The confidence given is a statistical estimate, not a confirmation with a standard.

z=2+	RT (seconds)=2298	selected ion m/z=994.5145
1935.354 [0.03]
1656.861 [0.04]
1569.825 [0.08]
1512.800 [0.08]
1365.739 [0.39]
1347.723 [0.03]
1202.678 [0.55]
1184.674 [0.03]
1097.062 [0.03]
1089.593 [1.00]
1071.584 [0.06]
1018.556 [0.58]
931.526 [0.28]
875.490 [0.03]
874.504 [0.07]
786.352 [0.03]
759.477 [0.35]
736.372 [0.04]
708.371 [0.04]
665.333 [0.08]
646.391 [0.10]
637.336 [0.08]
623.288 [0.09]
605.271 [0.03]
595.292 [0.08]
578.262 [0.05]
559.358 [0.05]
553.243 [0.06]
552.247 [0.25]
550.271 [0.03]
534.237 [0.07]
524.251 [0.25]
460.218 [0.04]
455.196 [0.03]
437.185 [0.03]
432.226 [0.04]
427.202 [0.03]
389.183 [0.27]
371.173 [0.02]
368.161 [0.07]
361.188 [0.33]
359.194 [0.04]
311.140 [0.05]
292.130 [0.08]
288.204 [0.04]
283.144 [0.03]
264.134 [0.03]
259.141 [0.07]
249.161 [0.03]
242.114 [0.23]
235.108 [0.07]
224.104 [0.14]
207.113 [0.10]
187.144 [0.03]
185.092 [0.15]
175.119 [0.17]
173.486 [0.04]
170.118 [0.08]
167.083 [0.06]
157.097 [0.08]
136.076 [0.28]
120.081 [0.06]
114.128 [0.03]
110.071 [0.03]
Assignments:
175.119  y1 +R
288.204  y2 +L
559.358  y4 +GK[+86.0368]
646.391  y5 +S
759.477  y6 +I
874.504  y7 +D
931.526  y8 +G
1018.556  y9 +S
1089.593  y10 +A
1202.678  y11 +I
1365.739  y12 +Y
1512.800  y13 +F
1569.825  y14 +G
1656.861  y15 +S
235.108  b2 +YA
623.288  b6
786.352  b7 +Y
1071.584  y10-H2O
1184.674  y11-H2O
1347.723  y12-H2O
605.271  b6-H2O
207.113  a2
595.292  a6
157.097  internal PS-CO
167.083  internal PS-H2O
185.092  internal PS
224.104  internal PSG-H2O
242.114  internal PSG
283.144  internal FY-CO
292.130  internal SGF
311.140  internal FY
359.194  internal SGK[+86.0368]
368.161  internal GFY
389.183  internal PSGF
455.196  internal SGFY
552.247  internal PSGFY
665.333  internal PSGFYI
120.081  F immonium
136.076  Y immonium
Top candidate: YAPSGFYIASGDISGK[+86.0368]LR
Probability correct: 90%
Not ruled out: n/a
Formula: C91H138N22O28; Error: +4.7 ppm; Share of listed intensity explained: 80%; Cleavages seen: 15 of 17; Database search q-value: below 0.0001; Protein: WD repeat-containing protein 1 (Wdr1, O88342); Position in protein: 66-83; Organism: Mus musculus

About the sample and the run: The sample was prepared from Mus musculus. Proteolytic enzyme: trypsin. MS2 spectra: HCD, acquired on Q Exactive Plus.